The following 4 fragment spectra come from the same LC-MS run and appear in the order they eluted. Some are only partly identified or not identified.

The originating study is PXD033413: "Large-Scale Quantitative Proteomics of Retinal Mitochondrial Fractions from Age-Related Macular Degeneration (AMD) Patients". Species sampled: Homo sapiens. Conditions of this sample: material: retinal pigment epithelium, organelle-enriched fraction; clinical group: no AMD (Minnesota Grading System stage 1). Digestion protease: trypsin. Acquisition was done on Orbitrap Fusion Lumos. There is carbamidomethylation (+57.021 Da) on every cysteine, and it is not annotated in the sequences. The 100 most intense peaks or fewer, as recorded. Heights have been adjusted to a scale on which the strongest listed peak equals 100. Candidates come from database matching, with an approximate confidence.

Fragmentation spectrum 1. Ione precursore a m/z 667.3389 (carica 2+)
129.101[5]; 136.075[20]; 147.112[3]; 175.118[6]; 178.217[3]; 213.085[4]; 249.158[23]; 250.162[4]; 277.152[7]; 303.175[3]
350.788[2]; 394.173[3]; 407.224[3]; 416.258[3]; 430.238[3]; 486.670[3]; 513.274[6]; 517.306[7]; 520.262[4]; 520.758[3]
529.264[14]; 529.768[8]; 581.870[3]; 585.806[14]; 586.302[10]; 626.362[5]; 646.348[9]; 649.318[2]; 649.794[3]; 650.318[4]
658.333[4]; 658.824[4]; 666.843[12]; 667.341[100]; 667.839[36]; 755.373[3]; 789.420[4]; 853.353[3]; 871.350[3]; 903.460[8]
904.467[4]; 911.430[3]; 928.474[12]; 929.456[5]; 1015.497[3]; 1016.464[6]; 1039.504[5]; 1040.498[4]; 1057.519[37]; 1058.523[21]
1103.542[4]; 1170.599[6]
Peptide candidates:
1. YLEN[Ammonia-loss]GKETLQR (moderate)
Assigned peaks: 175.12: y1, 303.18: y2, 416.26: y3, 517.31: y4, 646.35: y5, 928.47: y8, 1057.52: y9, 529.26: y9^2+, 1170.60: y10, 585.81: y10^2+, 277.15: b2, 1039.50: y9-H2O, 520.26: y9-H2O^2+, 249.16: a2, 658.33: p-H2O^2+, 658.82: p-NH3^2+, 136.08: immonium Y, 250.16: a2 13C, 529.77: y9^2+ 13C, 1040.50: y9-H2O 13C, 1058.52: y9 13C

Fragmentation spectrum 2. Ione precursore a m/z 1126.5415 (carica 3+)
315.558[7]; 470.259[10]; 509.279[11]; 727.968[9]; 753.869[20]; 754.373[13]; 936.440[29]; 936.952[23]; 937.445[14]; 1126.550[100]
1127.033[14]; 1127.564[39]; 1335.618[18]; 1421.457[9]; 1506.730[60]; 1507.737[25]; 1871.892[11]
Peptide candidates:
1. QRRHYSFTEATENLHHGLPASGGPANAGNMR selected as M+1 (low)
Assigned peaks: 1506.73: b12, 753.87: b12^2+, 754.37: b12^2+ 13C, 1507.74: b12 13C

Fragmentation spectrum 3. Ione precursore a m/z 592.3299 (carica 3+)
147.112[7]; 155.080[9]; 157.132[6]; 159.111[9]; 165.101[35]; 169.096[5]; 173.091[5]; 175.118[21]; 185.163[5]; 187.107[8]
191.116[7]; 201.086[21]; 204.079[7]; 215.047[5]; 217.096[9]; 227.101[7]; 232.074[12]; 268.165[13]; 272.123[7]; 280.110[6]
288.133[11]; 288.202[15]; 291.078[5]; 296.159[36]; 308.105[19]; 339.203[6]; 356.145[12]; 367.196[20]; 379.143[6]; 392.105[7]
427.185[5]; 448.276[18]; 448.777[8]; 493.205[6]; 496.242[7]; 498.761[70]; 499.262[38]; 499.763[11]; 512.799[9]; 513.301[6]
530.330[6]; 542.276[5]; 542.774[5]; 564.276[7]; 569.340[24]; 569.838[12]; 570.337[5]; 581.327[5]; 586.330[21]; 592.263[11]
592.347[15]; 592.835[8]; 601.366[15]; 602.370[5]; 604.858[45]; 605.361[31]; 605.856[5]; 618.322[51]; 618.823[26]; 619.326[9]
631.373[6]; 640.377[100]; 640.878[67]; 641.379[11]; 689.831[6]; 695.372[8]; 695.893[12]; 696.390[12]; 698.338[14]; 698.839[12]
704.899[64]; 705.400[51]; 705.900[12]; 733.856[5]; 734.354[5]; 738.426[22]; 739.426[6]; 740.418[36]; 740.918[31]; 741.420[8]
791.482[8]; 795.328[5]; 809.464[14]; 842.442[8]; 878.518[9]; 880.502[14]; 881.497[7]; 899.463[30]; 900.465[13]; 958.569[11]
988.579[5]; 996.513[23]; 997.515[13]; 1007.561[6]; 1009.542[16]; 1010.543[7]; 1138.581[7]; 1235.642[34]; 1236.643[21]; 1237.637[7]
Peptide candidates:
1. EALAE[Dehydrated]AALESPRPALVR (moderate)
2. E[Dehydrated]ALAEAALESPRPALVR (very low)
Localization is not certain.
Assigned peaks under the best match: 175.12: y1, 448.28: y8^2+, 512.80: y9^2+, 569.34: y10^2+, 604.86: y11^2+, 640.38: y12^2+, 695.89: y13^2+, 201.09: b2, 496.24: b5, 791.48: y7-NH3, 878.52: y8-NH3, 1007.56: y9-NH3, 631.37: y12-H2O^2+, 296.16: b3-H2O, 367.20: b4-H2O, 173.09: a2, 586.33: p-H2O^3+, 448.78: y8^2+ 13C, 513.30: y9^2+ 13C, 569.84: y10^2+ 13C, 570.34: y10^2+ 13C2, 605.36: y11^2+ 13C, 640.88: y12^2+ 13C, 641.38: y12^2+ 13C2, 696.39: y13^2+ 13C

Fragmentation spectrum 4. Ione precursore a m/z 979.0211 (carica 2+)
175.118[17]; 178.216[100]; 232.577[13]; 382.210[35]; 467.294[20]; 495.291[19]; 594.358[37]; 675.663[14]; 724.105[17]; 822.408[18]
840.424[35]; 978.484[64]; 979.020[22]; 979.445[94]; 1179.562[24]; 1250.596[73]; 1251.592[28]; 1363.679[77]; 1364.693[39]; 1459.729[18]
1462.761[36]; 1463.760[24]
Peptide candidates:
1. LPNGLVIAS[Formyl]LENYSPVSR (very low)
Assigned peaks: 175.12: y1, 822.41: y7, 1179.56: y10, 1250.60: y11, 1363.68: y12, 1462.76: y13, 382.21: b4, 495.29: b5, 594.36: b6, 467.29: a5, 979.02: p^2+, 1251.59: y11 13C, 1364.69: y12 13C, 1463.76: y13 13C